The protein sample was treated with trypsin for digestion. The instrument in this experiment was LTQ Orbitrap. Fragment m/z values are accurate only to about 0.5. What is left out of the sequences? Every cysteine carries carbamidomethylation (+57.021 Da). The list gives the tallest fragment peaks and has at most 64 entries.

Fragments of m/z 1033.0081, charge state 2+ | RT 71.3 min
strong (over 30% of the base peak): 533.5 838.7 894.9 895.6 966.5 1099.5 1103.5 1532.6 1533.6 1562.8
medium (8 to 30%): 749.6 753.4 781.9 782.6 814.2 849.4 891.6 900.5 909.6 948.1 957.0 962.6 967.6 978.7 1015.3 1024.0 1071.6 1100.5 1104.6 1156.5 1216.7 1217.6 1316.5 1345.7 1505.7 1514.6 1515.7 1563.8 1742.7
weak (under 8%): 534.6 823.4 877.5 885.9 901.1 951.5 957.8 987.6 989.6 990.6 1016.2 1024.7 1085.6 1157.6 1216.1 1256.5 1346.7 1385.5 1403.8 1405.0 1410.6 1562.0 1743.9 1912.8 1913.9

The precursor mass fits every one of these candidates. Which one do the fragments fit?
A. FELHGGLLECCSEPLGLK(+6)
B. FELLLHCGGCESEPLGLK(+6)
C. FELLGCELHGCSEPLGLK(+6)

(C)
Counting the matched b and y ions gives 13 for A, 14 for B and 24 for C.

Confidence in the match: near certain
Explained peaks: 533.5 (y5); 534.6 (y5 isotope); 749.6 (y7); 753.4 (y13++); 781.9 (y14++); 838.7 (y15++); 849.4 (b7); 891.6 (b16-H2O++ or y8-H2O); 894.9 (y16++); 900.5 (b16++); 909.6 (y8); 957.0 (b17++); 962.6 (b8); 966.5 (y9); 967.6 (y9 isotope); 1024.0 (prec-H2O++); 1071.6 (a9); 1085.6 (y10-H2O); 1099.5 (b9); 1100.5 (b9 isotope); 1103.5 (y10); 1104.6 (y10 isotope); 1156.5 (b10); 1157.6 (b10 isotope); 1216.7 (y11); 1217.6 (y11 isotope); 1316.5 (b11); 1345.7 (y12); 1346.7 (y12 isotope); 1385.5 (b12-H2O); 1403.8 (b12); 1405.0 (b12 isotope); 1505.7 (y13); 1514.6 (b13-H2O); 1515.7 (b13-H2O isotope); 1532.6 (b13); 1533.6 (b13 isotope); 1562.8 (y14); 1563.8 (y14 isotope); 1742.7 (b15); 1743.9 (b15 isotope); 1912.8 (b17); 1913.9 (b17 isotope)